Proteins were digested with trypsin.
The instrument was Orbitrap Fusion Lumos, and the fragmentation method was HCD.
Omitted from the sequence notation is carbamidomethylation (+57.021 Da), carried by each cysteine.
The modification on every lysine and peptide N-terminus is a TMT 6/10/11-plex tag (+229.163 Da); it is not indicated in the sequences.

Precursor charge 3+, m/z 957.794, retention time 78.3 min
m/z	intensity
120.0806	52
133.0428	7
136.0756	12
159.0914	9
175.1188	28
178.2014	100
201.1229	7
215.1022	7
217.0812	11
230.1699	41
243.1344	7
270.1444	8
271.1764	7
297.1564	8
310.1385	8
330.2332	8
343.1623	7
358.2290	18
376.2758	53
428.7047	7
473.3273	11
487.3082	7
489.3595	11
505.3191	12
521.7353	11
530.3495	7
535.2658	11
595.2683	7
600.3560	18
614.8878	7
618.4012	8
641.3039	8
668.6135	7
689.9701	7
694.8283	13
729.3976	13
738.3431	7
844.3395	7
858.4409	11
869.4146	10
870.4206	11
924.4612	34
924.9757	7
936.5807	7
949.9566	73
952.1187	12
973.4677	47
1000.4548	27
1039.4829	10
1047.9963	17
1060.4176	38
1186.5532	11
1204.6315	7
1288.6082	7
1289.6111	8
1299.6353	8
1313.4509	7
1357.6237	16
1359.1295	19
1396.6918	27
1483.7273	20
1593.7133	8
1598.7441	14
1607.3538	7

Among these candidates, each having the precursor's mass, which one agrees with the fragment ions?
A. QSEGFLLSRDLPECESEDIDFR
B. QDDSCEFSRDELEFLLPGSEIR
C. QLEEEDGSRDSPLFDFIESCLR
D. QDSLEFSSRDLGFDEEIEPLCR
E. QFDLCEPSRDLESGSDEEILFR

QLEEEDGSRDSPLFDFIESCLR, option C.

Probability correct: 99%
Ion assignments:
120.0806  immonium F
133.0428  immonium C(cam)
175.1188  y1
217.0812  internal ES
230.1699  intact tag
243.1344  internal LE
271.1764  y2-NH3
330.2332  a1
358.2290  b1
535.2658  y4
600.3560  b3
694.8283  b10^2
729.3976  b4
738.3431  b11^2
858.4409  b5
869.4146  y14-NH3^2
924.4612  y7
949.9566  y16^2
952.1187  precursor-NH3^3
973.4677  b6
1039.4829  y8
1047.9963  b16^2
1186.5532  y9
1299.6353  y10
1396.6918  y11
1483.7273  y12
1598.7441  y13